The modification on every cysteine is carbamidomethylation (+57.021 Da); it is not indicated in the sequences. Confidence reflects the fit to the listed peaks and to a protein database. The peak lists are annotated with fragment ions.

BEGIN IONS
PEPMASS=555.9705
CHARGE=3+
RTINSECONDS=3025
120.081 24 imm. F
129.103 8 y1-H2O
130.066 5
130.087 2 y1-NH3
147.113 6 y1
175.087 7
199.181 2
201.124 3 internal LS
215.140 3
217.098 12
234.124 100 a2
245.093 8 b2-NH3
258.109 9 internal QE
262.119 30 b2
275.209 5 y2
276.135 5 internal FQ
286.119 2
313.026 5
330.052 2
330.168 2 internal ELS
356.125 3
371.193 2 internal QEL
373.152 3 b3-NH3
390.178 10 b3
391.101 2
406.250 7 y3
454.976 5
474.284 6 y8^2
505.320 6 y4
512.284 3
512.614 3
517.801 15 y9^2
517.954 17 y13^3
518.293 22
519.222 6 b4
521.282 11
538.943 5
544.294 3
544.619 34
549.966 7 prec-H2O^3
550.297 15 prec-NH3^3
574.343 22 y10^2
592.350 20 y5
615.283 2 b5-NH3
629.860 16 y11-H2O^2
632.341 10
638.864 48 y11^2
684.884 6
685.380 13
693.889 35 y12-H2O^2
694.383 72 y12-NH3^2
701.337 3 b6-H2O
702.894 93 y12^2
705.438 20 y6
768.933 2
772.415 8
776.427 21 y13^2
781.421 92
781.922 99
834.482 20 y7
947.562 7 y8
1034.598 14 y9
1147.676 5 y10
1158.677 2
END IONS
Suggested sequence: NFQELSLELSVMKK (99%)
Elemental formula: C74H124N18O23S
Theoretical neutral mass: 1664.8807 Da
Explained intensity: 66%
Measured neutral mass: 1664.890 Da
Stretches of unproven order: none

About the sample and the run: Species of origin: Homo sapiens. The protease used was trypsin. Fragmentation by HCD.